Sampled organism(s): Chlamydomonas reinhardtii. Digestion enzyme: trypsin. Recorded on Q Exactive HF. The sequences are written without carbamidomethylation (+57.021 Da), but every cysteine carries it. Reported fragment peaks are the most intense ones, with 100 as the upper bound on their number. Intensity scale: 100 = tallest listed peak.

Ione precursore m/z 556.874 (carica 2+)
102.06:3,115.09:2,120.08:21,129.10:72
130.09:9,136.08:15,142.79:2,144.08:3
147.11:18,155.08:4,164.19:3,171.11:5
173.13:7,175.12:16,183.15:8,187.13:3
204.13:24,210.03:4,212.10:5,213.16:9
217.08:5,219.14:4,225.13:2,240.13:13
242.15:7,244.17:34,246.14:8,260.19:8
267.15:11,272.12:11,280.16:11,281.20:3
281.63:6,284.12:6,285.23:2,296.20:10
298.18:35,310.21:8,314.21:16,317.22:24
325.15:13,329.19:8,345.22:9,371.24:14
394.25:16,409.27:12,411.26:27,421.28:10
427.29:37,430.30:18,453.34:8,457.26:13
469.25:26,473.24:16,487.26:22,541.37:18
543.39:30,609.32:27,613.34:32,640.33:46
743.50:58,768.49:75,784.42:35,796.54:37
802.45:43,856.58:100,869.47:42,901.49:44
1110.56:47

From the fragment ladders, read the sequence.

The precursor sits at m/z 556.874 with charge 2+, so the neutral mass is 1111.733 Da.

y fragments, read from the C-terminus, starting with one water and one proton (19.018):
y1 147.11: +128.09 = K
y2 204.13: +57.02 = G
y3 317.22: +113.09 = L/I
y4 430.30: +113.08 = L/I
y5 543.39: +113.09 = L/I
y7 743.50: +200.11 = tentatively L/I + S, or T + V, order unknown
y8 856.58: +113.08 = L/I
MH+ minus the last y ion: 256.16 = tentatively K + Q, order unknown

The steps fix [gap 256.16]L[gap 200.11]LLLGK, where a mass stands for residues that they leave open. I and L are not distinguished.

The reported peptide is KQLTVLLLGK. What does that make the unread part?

256.16 Da is KQ, whose residues add up to 256.154.
200.11 Da is TV, whose residues add up to 200.116.
Peptide mass: 1111.733 Da (calculated).

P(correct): 0.99
Identified fragments: [(129.10, "y1-18"), (130.09, "y1-17"), (147.11, "y1"), (204.13, "y2"), (240.13, "b2-17"), (296.20, "int(LTV-18)"), (314.21, "int(LTV)"), (317.22, "y3"), (427.29, "int(LTVL)"), (430.30, "y4"), (543.39, "y5"), (743.50, "y7"), (856.58, "y8")]